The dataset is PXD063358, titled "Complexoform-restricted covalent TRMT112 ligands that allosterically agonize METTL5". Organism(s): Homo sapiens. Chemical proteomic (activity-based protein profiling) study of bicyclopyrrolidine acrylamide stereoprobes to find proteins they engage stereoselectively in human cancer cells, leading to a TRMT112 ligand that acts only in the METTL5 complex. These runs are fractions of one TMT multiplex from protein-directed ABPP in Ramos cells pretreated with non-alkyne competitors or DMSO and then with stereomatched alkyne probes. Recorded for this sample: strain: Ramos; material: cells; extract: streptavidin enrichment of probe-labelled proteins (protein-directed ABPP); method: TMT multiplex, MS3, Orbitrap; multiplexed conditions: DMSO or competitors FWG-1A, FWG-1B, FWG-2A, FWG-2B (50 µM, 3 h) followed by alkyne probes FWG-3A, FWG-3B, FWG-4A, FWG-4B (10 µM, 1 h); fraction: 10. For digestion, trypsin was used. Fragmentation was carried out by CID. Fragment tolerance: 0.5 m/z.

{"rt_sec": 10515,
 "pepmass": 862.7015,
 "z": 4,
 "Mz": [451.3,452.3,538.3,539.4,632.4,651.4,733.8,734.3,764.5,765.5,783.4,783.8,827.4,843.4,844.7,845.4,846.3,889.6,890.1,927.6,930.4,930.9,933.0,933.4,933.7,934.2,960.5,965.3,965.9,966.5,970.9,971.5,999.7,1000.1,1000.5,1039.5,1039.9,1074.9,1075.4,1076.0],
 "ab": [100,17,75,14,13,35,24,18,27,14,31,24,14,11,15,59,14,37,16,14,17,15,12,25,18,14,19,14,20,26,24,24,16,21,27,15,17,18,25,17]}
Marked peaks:
451.3  y1 +K(+304.21)
538.3  y2 +S
651.4  y3 +L
764.5  y4 +I
632.4  b3 +(+304.21)-VDL
960.5  b6 +TQV
783.4  b11++
930.4  b13++ +FM(+15.99)
966.5  b14++ +A
1039.5  b15++ +F
1074.9  b16++ +A
843.4  b5-H2O
452.3  y1 isotope
539.4  y2 isotope
765.5  y4 isotope
Proposed sequence: (+304.21)-VDLTQVM(+15.99)DDEVFM(+15.99)AFASYATIILSK(+304.21) (prob. 0.90)
Chemical formula: C143[13C]14H249N29[15N]4O48S2
Theoretical neutral mass: 3446.7850 Da
Error: -2.4 ppm
Matched intensity: 45%
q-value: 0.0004
Protein: Microsomal glutathione S-transferase 1 (MGST1, P10620)
Protein positions: 2-26
Taxon: Homo sapiens
Observed mass: 3446.777 Da
Order not shown by the fragments: V1-L3, T4-V6, M7-V11, F12-M13, S17-I21